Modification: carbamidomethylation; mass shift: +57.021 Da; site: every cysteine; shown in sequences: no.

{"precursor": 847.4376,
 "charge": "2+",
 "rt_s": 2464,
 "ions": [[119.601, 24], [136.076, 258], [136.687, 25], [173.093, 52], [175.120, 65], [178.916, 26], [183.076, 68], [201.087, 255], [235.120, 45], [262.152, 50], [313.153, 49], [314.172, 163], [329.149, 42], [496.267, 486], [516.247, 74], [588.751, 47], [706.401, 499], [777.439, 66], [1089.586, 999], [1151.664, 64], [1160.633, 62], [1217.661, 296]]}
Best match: Q(deam)ALYGAPSQAPLPHSR
Confidence: 99%
Elemental formula: C75H116N22O23
Precursor error: +1.3 ppm
Protein: Coiled-coil domain-containing protein 120 (CCDC120, Q96HB5)
Observed mass: 1692.861 Da
Residues the ladder does not order: Q1-A2, Y4-G5, P7-Q9, P11-L12, P13-H14
What each peak is:
m/z 175.120: y1
m/z 262.152: y2
m/z 496.267: y4
m/z 706.401: y6
m/z 777.439: y7
m/z 1089.586: y10
m/z 1160.633: y11
m/z 201.087: b2
m/z 314.172: b3
m/z 183.076: b2-H2O
m/z 516.247: b5-H2O
m/z 173.093: a2
m/z 235.120: int. PH
m/z 313.153: int. PSQ
m/z 136.076: imm(Y)

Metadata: The sample was taken from Homo sapiens. The fragments were produced by HCD.